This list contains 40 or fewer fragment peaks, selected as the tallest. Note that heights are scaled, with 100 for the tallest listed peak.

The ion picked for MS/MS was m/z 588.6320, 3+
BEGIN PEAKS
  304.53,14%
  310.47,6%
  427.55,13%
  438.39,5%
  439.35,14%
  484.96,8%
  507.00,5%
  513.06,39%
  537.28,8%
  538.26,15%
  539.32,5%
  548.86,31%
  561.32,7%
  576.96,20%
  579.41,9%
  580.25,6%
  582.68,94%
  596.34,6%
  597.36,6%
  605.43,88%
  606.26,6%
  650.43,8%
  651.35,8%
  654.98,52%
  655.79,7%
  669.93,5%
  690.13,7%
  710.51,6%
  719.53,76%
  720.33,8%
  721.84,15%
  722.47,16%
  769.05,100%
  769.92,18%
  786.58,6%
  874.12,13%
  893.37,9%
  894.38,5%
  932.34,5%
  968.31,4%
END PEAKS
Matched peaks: 427.55 -> y(6)^2, 439.35 -> b(4)-NH3, 484.96 -> y(7)^2, 513.06 -> y(12)^3, 537.28 -> b(5)-H2O, 538.26 -> b(5)-NH3 or b(9)^2, 548.86 -> y(8)^2, 561.32 -> y(4), 582.68 -> precursor-H2O^3, 596.34 -> y(9)-H2O^2, 605.43 -> y(9)^2, 650.43 -> b(6)-H2O, 651.35 -> b(6)-NH3, 654.98 -> y(10)^2, 710.51 -> y(11)-H2O^2, 719.53 -> y(11)^2, 721.84 -> b(12)-H2O^2, 769.05 -> y(12)^2, 893.37 -> b(8)-H2O, 894.38 -> b(8)-H2O+i, 968.31 -> y(7)
Candidate peptides:
* QVVEVIQDYEKEER (very strong)
Elemental formula: C76H122N20O28 | Monoisotopic mass: 1762.8737 Da | Intensity explained: 78% | Bonds covered: 8 of 13 | From protein: RNA helicase (BEMITA_LOCUS7489, A0A9P0AC14) | Location: 332-345 | Stretches of unproven order: Q1-V2, Y9-E10, K11-R14

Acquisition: Species: Bemisia tabaci. Whole-body proteomes of nine laboratory-reared whitefly populations from two cryptic species (MEAM1 and MED) differing in their ability to transmit Tomato yellow leaf curl virus were compared. The aim was to find insect and bacterial symbiont proteins associated with efficient virus transmission, with three biological and three technical replicates per population. Protease: trypsin. Acquisition instrument: LTQ Orbitrap Velos. Low-resolution MS/MS; allow 0.5 m/z on fragment masses.